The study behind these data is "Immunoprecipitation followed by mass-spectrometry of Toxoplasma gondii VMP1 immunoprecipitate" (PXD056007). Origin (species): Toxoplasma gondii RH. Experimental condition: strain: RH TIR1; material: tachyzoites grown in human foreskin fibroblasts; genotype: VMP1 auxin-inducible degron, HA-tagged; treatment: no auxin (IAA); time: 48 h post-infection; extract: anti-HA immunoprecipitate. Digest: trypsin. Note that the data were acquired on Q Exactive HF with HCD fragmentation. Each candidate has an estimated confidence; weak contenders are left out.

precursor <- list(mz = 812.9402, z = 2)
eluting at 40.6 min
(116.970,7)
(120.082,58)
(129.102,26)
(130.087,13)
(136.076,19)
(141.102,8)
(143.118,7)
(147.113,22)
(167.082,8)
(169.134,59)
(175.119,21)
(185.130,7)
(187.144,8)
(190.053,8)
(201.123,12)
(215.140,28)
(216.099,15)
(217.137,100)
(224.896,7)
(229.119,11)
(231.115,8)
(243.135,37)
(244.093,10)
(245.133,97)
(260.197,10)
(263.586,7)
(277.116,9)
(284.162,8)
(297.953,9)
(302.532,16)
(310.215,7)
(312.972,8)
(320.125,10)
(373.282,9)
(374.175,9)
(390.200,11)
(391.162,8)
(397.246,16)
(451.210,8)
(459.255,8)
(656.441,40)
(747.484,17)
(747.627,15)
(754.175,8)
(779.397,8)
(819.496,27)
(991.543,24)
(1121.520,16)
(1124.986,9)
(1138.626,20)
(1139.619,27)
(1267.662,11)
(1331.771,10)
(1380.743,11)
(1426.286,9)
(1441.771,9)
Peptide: LMIEFGDYPSVLIK (confidence 0.99)
Precursor mass error: +4.7 ppm
Matched intensity: 61%
Bond coverage: 9 of 13
From protein: Spindle assembly abnormal protein 6 N-terminal domain-containing protein (BN1205_042045, V4Z7V4)
Residues the ladder does not order: L1-M2, G6-D7, P9-V11
Marked peaks: 120.082 = imm. F, 129.102 = y1-H2O, 130.087 = y1-NH3, 136.076 = imm. Y, 147.113 = y1, 215.140 = internal-IE-CO, 217.137 = a2, 243.135 = internal-IE, 245.133 = b2, 260.197 = y2, 284.162 = internal-PSV, 320.125 = internal-FGD, 373.282 = y3, 374.175 = internal-MIE, 390.200 = internal-IEF, 397.246 = internal-PSVL, 459.255 = y8-NH3++, 656.441 = y6, 819.496 = y7, 991.543 = y9, 1138.626 = y10, 1267.662 = y11, 1380.743 = y12